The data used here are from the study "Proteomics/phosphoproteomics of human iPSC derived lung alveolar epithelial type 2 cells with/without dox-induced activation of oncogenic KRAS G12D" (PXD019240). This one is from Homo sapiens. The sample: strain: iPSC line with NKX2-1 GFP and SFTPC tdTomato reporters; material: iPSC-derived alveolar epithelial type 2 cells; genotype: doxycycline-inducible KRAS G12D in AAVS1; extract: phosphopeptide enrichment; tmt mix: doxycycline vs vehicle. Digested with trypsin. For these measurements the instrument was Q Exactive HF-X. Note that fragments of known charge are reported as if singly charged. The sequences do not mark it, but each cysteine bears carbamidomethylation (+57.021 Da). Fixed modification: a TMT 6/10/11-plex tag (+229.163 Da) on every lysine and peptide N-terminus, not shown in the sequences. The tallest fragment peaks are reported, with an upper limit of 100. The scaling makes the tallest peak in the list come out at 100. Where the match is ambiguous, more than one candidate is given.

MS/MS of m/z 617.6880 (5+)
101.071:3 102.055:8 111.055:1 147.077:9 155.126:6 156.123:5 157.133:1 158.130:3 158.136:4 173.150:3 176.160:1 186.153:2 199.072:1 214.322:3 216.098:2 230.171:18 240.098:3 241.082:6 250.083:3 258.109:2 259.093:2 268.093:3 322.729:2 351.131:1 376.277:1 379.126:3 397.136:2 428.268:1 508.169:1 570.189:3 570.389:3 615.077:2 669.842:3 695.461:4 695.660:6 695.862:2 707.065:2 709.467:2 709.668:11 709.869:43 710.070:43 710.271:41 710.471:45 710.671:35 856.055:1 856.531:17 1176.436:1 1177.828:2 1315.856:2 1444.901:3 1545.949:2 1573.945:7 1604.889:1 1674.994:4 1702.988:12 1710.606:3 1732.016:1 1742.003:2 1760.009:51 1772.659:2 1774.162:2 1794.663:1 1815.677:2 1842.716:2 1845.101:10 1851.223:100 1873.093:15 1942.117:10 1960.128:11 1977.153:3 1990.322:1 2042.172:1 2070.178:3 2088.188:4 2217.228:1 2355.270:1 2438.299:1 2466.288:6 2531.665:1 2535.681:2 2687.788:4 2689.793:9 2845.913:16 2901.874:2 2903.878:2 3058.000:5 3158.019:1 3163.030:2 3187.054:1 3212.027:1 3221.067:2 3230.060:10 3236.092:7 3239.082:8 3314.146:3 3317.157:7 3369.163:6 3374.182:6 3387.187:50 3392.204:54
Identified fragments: Imm-Q 101.07; Imm-E 102.06; y1 147.08; intact tag 230.17; y2-H2O 258.11; y2-NH3 259.09; b5 1315.86; b6 1444.90; a7 1545.95; b7 1573.95; a8 1674.99; b8 1702.99; a9 1732.02; b9-H2O 1742.00; b9 1760.01; a10 1845.10; b10 1873.09; b11-H2O 1942.12; b11 1960.13; b12-H2O 2070.18; b12 2088.19; b13 2217.23
Sequence: KLEKEEEEGISQES(ph)S(ph)EEEQ
Confidence: firm
Modifications: phosphorylation on S14 and phosphorylation on S15; Formula: C114[13C]12H207N26[15N]3O55P2; Monoisotopic mass: 3083.4081 Da; Precursor mass error: -1.5 ppm; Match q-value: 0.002; Protein: High mobility group protein HMG-I/HMG-Y (HMGA1, P17096); Position in protein: 89-107; Residues whose order the peaks leave open: K1-E5, S14-E18